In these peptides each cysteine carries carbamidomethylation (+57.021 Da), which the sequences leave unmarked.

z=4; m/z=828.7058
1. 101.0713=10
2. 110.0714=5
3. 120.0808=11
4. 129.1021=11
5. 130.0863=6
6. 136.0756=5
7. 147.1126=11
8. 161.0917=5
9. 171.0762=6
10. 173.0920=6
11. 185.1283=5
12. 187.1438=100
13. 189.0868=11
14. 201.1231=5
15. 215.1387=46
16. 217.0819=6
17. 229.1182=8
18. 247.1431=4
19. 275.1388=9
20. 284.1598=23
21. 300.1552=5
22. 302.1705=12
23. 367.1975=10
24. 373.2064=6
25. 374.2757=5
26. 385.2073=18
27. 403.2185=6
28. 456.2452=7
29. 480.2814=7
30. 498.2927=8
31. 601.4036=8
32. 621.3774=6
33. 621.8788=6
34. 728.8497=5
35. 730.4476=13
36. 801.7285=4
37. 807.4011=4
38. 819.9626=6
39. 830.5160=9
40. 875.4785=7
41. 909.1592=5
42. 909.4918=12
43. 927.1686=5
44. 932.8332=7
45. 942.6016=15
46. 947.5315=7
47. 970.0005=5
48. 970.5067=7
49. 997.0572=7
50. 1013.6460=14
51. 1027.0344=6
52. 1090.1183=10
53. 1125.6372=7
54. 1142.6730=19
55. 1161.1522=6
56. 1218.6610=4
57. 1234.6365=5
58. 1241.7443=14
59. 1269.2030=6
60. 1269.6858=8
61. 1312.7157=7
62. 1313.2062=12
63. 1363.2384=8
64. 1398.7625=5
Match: TLSTIATSTDAASVVHSTDLVVEAIVENLKVK
Match confidence: 99%
Chemical formula: C144H247N37O51
Calculated mass: 3310.7872 Da
Precursor error: +2.1 ppm
Explained intensity: 82%
Bonds covered: 21 of 31
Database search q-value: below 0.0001
From protein: Hydroxyacyl-coenzyme A dehydrogenase, mitochondrial (HADH, Q16836)
Residues: 96-127
Taxon: Homo sapiens
Order not fixed by the main ion series: T1-L2, S13-V14, H16-V21, I25-V26, N28-L29, K30-V31
Fragment annotation: imm H = 110.0714, y1-H2O = 129.1021, y1-NH3 = 130.0863, y1 = 147.1126, int(ST-CO) = 161.0917, int(ST-H2O) = 171.0762, int(AT) = 173.0920, int(IA) = 185.1283, a2 = 187.1438, int(ST) = 189.0868, int(LS) = 201.1231, b2 = 215.1387, int(TD) = 217.0819, int(DL) = 229.1182, b3-H2O = 284.1598, int(VEA) = 300.1552, b3 = 302.1705, int(STIA) = 373.2064, y3 = 374.2757, b4-H2O = 385.2073, b4 = 403.2185, int(IVEN) = 456.2452, b5-H2O = 498.2927, y5 = 601.4036, y11++ = 621.3774, y11++ 13C = 621.8788, y6 = 730.4476, y25+++ = 875.4785, y26+++ = 909.1592, y26+++ 13C = 909.4918, y27+++ = 932.8332, y8 = 942.6016, y17++ = 947.5315, y18++ = 997.0572, y9 = 1013.6460, b21-H2O++ = 1027.0344, y20++ = 1090.1183, y21++ = 1125.6372, y10 = 1142.6730, y22++ = 1161.1522, y23++ = 1218.6610, y11 = 1241.7443, y24++ = 1269.2030, y25++ = 1312.7157, y25++ 13C = 1313.2062, y26++ = 1363.2384, y27++ = 1398.7625

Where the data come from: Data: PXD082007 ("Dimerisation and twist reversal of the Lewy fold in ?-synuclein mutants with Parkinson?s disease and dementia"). Sample organism: Homo sapiens. The sample: material: brain; extract: sarkosyl-insoluble fraction; clinical group: Parkinson's disease; method: label-free LC-MS/MS, Q Exactive Plus. Proteins were digested with trypsin. Precursor fragmentation: HCD.